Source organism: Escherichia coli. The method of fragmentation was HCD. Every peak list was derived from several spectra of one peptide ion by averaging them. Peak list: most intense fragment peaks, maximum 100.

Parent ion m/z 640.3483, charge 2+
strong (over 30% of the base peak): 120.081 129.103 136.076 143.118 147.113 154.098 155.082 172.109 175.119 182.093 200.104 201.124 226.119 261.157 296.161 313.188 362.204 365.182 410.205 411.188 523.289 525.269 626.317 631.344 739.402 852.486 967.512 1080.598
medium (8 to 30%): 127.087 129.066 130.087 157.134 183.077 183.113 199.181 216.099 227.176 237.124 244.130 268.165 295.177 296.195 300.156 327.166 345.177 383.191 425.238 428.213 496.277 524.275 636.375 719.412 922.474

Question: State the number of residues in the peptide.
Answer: 11 residues in total.

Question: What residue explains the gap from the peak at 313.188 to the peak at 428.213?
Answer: They sit 115.025 apart, and that matches aspartate (D) (residue mass 115.027).

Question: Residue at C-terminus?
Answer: Lysine, written K.

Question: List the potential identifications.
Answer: QALDILTYTNK
Confidence: secure, 99%
Other candidates: -

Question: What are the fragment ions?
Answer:
129.10,y1-H2O
130.09,y1-NH3
136.08,imm. Y
147.11,y1
172.11,a2
182.09,b2-H2O
183.08,b2-NH3
199.18,internal IL-CO
200.10,b2
216.10,internal TN
227.18,internal IL
244.13,y2-NH3
261.16,y2
295.18,b3-H2O
296.16,b3-NH3
300.16,internal ALD
313.19,b3
345.18,y3-NH3
362.20,y3
410.21,b4-H2O
411.19,b4-NH3
428.21,b4
523.29,b5-H2O
524.28,b5-NH3
525.27,y4
626.32,y5
631.34,parent-H2O^2
636.38,b6-H2O
739.40,y6
852.49,y7
967.51,y8
1080.60,y9